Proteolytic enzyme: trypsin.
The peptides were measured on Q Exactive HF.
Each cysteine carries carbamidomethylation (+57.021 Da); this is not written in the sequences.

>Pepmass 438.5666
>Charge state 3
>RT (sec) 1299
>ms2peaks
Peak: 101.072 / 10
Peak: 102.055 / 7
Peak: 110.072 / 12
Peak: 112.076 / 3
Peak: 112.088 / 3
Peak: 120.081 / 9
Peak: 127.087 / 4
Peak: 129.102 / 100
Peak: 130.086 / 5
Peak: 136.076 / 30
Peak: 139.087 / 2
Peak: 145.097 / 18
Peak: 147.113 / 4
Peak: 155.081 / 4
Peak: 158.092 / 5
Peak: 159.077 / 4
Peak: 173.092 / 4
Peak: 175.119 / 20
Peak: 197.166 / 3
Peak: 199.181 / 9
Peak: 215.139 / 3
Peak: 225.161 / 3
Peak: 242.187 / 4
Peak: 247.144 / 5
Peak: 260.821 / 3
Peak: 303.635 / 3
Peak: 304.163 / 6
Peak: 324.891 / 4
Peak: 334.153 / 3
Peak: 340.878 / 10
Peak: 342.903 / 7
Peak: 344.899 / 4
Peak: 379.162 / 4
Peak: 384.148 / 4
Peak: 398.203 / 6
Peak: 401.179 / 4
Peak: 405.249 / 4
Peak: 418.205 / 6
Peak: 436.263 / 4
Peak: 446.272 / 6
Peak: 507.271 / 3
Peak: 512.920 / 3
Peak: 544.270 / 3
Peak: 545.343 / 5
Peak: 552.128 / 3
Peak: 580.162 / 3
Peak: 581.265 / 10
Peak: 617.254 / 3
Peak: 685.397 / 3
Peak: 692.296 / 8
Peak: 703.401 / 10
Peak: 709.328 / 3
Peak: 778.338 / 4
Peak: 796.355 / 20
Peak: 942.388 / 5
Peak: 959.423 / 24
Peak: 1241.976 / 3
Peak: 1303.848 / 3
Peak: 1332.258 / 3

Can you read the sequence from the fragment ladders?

The 3+ precursor at m/z 438.5666 corresponds to a neutral mass of 1312.678 Da.

y series, read from the C-terminus, starting from water plus a proton (19.018):
y1 175.119: +156.101 = R
y2 304.163: +129.044 = E
y3 418.205: +114.042 = N
y4 581.265: +163.060 = Y
y5 709.328: +128.063 = Q
y6 796.355: +87.027 = S
y7 959.423: +163.068 = Y
Subtract the last y ion from the whole peptide (MH+): 354.26 = a stretch that the mass alone does not identify

Sequence with mass gaps: <354.26>YSQYNER.

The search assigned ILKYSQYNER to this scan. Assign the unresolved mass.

354.26 Da is ILK, whose residues add up to 354.263.
Its calculated mass is 1312.678 Da, and the precursor gives 1312.678.

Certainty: almost certain
Assignments: {"136.076": "imm(Y)", "959.423": "y7", "175.119": "y1", "796.355": "y6", "581.265": "y4", "101.072": "imm(Q)", "199.181": "a2", "692.296": "y5-NH3", "102.055": "imm(E)", "418.205": "y3", "304.163": "y2", "942.388": "y7-NH3", "158.092": "y1-NH3", "778.338": "y6-H2O", "379.162": "internal-YSQ", "401.179": "y3-NH3", "405.249": "internal-LKY", "544.270": "y8^2+", "112.088": "imm(R-NH3)", "709.328": "y5"}